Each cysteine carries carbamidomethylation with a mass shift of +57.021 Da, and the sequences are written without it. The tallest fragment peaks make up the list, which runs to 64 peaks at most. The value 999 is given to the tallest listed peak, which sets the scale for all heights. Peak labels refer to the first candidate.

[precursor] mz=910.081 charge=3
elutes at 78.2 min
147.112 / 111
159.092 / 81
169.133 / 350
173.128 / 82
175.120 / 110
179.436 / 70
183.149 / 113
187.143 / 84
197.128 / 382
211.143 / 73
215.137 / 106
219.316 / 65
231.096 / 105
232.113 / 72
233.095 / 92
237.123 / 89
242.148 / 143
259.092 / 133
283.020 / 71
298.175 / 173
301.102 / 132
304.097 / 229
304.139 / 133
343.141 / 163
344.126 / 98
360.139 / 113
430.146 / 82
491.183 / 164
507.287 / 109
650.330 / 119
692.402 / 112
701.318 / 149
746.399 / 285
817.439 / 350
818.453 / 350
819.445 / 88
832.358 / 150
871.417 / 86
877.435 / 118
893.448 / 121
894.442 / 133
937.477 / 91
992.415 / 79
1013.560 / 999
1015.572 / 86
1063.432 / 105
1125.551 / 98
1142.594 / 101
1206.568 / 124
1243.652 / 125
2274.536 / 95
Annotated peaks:
147.112	y1
746.399	y8
817.439	y9
1013.560	y11
507.287	y11++
1142.594	y12
1243.652	y13
233.095	b2
491.183	b4
701.318	b6
832.358	b7
1063.432	b9
344.126	b3-H2O
242.148	int(AGI)
360.139	int(TEE)
Call: MTEEPLMCAYCVTEPVAGSDVAGIK [0.90]
Mods: only the fixed ones | Elemental formula: C115H186N28O40S4 | Theoretical neutral mass: 2727.2264 Da | Backbone bonds with an ion: 11 of 24 | Protein's organism: Bos taurus | Order not fixed by the main ion series: M1-T2, P5-L6, C8-A9, Y10-V12, P15-V16, G18-I24

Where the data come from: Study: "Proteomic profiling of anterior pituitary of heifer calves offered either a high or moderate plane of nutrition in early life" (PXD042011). The sample comes from Bos taurus. Conditions of this sample: material: anterior pituitary; time: 21 weeks of age. Proteolytic enzyme: trypsin. Precursors were fragmented using HCD; instrument: Q Exactive HF.